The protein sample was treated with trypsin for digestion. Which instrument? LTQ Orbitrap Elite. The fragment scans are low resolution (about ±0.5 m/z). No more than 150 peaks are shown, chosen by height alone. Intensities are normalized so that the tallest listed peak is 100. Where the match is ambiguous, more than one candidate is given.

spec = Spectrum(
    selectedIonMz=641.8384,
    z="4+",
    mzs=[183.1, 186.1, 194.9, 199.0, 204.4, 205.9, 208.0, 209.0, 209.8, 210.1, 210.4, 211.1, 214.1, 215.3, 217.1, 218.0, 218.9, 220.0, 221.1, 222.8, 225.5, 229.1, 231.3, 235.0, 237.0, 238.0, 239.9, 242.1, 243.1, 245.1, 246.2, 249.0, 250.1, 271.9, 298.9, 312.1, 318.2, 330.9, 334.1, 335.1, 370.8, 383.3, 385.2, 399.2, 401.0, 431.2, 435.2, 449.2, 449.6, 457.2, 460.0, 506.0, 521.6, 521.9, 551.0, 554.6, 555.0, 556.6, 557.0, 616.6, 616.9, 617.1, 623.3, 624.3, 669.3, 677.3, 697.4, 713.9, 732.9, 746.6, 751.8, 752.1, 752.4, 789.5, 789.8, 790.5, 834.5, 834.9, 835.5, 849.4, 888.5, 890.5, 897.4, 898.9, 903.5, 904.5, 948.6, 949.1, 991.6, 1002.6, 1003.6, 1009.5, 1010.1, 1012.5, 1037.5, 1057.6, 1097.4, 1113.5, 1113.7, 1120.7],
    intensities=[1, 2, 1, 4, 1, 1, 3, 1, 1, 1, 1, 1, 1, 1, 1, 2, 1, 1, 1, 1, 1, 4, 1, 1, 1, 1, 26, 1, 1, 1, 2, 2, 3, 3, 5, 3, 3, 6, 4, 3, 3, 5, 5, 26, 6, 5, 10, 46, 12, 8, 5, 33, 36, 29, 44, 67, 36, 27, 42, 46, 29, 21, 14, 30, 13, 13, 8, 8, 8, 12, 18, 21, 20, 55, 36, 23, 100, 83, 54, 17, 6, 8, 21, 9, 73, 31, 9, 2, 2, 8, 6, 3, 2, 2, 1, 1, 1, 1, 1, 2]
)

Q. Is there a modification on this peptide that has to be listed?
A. No.

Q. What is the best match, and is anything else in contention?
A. TPIYGHVEPGLFNHVILEVMNGK
Confidence: confident, 99%

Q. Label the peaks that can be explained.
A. 834.5 -> y15++; 903.5 -> y8; 554.6 -> b15+++; 789.5 -> y21+++; 449.2 -> y4; 557.0 -> y15+++; 521.6 -> b14+++; 904.5 -> y8 isotope; 897.4 -> b8; 752.1 -> y20+++; 669.3 -> b6; 677.3 -> y6; 449.6 -> b8++; 898.9 -> y16++; 948.6 -> y17++; 1002.6 -> y9; 457.2 -> b4-H2O; 1003.6 -> y9 isotope; 431.2 -> y4-H2O; 199.0 -> b2; 312.1 -> b3; 318.2 -> y3; 186.1 -> y2-H2O